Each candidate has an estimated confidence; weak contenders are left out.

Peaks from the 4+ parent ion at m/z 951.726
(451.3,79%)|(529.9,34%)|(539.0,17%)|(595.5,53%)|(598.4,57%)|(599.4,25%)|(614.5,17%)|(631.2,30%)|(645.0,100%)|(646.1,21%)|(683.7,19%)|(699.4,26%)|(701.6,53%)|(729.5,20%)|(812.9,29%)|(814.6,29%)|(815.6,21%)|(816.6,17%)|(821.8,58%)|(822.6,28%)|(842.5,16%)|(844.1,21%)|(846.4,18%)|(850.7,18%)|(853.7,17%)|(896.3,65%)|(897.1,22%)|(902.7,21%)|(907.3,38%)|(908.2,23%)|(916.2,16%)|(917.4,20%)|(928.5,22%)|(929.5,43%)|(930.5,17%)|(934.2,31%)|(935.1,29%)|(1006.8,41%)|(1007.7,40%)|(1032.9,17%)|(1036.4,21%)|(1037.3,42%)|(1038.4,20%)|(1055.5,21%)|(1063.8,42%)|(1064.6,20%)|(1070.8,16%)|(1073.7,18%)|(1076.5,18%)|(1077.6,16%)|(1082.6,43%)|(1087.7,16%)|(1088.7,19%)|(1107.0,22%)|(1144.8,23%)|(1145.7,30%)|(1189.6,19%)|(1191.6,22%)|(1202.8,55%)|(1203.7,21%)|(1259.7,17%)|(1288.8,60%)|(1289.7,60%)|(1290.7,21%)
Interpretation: [TMTpro]-SPEEVTELVLDN[Deamidated]C[Carbamidomethyl]LC[Carbamidomethyl]VNGEIEGLNDTFK[TMTpro] (prob. 45%); alternatively [TMTpro]-SPEEVTELVLDNC[Carbamidomethyl]LC[Carbamidomethyl]VN[Deamidated]GEIEGLNDTFK[TMTpro] (prob. 30%); alternatively [TMTpro]-SPEEVTELVLDNC[Carbamidomethyl]LC[Carbamidomethyl]VNGEIEGLN[Deamidated]DTFK[TMTpro] (prob. 5%); alternatively anything else (prob. 20%)
From protein: Acidic leucine-rich nuclear phosphoprotein 32 family member E (ANP32E, Q9BTT0)
Protein's organism: Homo sapiens
Explained peaks (top candidate):
451.3: y1
598.4: y2
599.4: y2 M+1
614.5: y8^2
699.4: y3
729.5: b4-H2O
814.6: y4
846.4: b5
928.5: y5
929.5: b6-H2O
930.5: b6-H2O M+1
1006.8: y15^2
1032.9: b15^2
1073.7: b16-H2O^2
1076.5: b7
1082.6: b16^2
1144.8: y17^2
1189.6: b8
1288.8: b9
1289.7: b9 M+1

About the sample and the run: Species: Homo sapiens. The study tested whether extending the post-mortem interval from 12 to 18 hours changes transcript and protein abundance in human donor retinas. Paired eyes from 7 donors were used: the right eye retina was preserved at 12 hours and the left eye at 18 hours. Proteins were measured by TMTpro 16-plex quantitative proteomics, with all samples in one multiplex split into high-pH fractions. Sample conditions: material: retina (macular punch inferior to fovea); mixed in multiplex: post-mortem interval 12 h and 18 h, 7 donors; fraction: high pH fraction 23% acetonitrile. Proteolytic enzyme: trypsin. Instrument and fragmentation method: Orbitrap Eclipse, CID. Fragment m/z values are accurate only to about 0.5.